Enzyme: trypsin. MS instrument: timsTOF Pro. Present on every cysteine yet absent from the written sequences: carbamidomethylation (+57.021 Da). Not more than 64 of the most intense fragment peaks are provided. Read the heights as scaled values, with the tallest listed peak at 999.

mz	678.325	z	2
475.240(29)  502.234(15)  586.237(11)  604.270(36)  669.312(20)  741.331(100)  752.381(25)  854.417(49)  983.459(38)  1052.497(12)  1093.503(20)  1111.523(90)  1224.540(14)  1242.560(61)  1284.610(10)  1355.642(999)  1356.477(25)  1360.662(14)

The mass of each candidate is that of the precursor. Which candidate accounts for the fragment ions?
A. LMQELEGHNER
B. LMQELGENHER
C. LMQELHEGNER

The answer is C. For the b and y ions, the match counts are 7 for A, 7 for B and 9 for C.

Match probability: 0.99
Assignments: 1355.642 is prec, 741.331 is y6, 1111.523 is y9, 1242.560 is y10, 854.417 is y7, 983.459 is y8, 604.270 is y5, 752.381 is b6, 1093.503 is y9-H2O, 502.234 is b4, 1224.540 is y10-H2O, 1052.497 is b9